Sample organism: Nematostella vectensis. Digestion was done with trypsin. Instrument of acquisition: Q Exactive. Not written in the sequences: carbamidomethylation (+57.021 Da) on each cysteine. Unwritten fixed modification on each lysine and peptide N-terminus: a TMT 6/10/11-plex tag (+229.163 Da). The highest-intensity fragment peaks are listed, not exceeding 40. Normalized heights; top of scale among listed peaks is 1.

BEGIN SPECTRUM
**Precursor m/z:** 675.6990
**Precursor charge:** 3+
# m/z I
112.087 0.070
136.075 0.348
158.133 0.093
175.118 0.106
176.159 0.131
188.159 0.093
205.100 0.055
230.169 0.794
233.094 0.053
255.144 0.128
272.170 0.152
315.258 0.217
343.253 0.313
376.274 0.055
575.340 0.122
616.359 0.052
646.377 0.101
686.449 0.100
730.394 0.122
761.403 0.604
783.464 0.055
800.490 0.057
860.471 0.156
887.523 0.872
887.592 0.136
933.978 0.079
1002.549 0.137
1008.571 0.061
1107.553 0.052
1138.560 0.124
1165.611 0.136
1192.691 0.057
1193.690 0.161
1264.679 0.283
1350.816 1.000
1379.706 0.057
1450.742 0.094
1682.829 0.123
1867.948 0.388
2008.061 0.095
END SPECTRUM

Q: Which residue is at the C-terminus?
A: Arginine [R].

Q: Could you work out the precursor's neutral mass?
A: By the relation M = (m/z − 1.00728) × 3, M is 2024.075 Da.

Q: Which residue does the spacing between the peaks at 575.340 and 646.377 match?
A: Gap of 71.037 observed, consistent with residue mass 71.037 for alanine (A).

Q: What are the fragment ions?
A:
  887.523 y6
  230.169 whole tag
  761.403 b5
  136.075 imm(Y)
  343.253 b1
  1264.679 y9
  315.258 a1
  860.471 b6
  272.170 y2
  1002.549 y7
  1165.611 y8
  255.144 y2-NH3
  1138.560 b8
  1682.829 y13
  575.340 b3
  175.118 y1
  646.377 b4
  686.449 y4
  1450.742 y11
  112.087 imm(R-NH3)
  1379.706 y10
  800.490 y5
  783.464 y5-NH3
  205.100 internal TM-CO
  233.094 internal TM
  616.359 internal SNGK

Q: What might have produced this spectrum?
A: LTMADVYDSNGKPR
Confidence in the match: secure
Other possibilities: none found

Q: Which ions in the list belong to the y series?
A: y1, y2, y4, y5, y6, y7, y8, y9, y10, y11 and y13.

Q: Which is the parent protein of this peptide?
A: Serine/threonine-protein phosphatase (NEMVEDRAFT_v1g245588, A7SJ38), residues 7 to 20; number of other genes with the same peptide: 1.

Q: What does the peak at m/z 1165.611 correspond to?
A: The ion at m/z 1165.611 is y8, corresponding to the last 8 residues (YDSNGKPR), charge 1+.

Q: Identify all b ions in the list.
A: b1, b3, b4, b5, b6 and b8.